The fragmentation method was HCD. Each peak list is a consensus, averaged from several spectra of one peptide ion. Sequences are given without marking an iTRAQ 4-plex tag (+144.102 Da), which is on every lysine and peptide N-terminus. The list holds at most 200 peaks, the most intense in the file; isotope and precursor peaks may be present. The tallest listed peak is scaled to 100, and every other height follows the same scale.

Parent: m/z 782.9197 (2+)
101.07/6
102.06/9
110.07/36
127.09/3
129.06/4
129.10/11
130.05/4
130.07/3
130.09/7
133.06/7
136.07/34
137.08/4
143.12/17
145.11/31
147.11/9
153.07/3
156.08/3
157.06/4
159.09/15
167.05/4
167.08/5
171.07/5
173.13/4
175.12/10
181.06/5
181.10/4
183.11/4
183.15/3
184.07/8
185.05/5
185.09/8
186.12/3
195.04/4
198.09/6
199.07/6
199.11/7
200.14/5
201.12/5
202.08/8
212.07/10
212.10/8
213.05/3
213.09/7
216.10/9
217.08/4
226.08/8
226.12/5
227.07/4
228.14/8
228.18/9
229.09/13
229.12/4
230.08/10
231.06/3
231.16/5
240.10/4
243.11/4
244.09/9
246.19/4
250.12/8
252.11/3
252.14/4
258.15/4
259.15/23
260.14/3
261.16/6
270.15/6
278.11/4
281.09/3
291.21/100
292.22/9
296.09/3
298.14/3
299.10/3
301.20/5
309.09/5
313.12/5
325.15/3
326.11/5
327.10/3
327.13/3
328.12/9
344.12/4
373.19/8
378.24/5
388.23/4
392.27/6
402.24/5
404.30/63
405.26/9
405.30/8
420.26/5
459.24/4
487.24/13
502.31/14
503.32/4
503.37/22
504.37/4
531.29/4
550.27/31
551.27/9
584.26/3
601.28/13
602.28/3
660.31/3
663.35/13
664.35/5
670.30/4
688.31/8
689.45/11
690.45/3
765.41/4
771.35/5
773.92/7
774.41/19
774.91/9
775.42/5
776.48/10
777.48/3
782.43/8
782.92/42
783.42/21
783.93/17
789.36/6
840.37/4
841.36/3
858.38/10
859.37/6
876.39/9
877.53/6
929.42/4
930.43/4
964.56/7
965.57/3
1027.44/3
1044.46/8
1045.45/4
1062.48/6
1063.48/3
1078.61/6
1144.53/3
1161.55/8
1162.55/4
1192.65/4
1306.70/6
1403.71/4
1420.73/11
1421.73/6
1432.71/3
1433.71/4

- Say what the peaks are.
  291.21: y(1)
404.30: y(2)
503.37: y(3)
689.45: y(4)
776.48: y(5)
877.53: y(6)
964.56: y(7)
1078.61: y(8)
1192.65: y(9)
1306.70: y(10)
259.15: b(1)
373.19: b(2)
487.24: b(3)
601.28: b(4)
688.31: b(5)
789.36: b(6)
876.39: b(7)
1062.48: b(8)
1161.55: b(9)
531.29: y(8)-NH3(2+)
584.26: b(4)-NH3
670.30: b(5)-H2O
771.35: b(6)-H2O
858.38: b(7)-H2O
859.37: b(7)-NH3
1044.46: b(8)-H2O
231.16: a(1)
459.24: a(3)
660.31: a(5)
773.92: parent-H2O(2+)
774.41: parent-NH3(2+)
782.92: parent(2+)
184.07: internal NS-H2O
202.08: internal NS
229.09: internal NN
159.09: imm W
145.11: intact tag
292.22: y(1) M+1
405.30: y(2) M+1
504.37: y(3) M+1
602.28: b(4) M+1
690.45: y(4) M+1
774.91: parent-NH3(2+) M+1
775.42: parent-NH3(2+) M+2
777.48: y(5) M+1
783.42: parent(2+) M+1
783.93: parent(2+) M+2
965.57: y(7) M+1
1045.45: b(8)-H2O M+1
1063.48: b(8) M+1
1162.55: b(9) M+1

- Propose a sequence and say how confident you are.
  NNNNSTSWVLK
Conf.: near certain

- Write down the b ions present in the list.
  b1, b2, b3, b4, b5, b6, b7, b8 and b9.

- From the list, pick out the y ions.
  y1, y2, y3, y4, y5, y6, y7, y8, y9 and y10.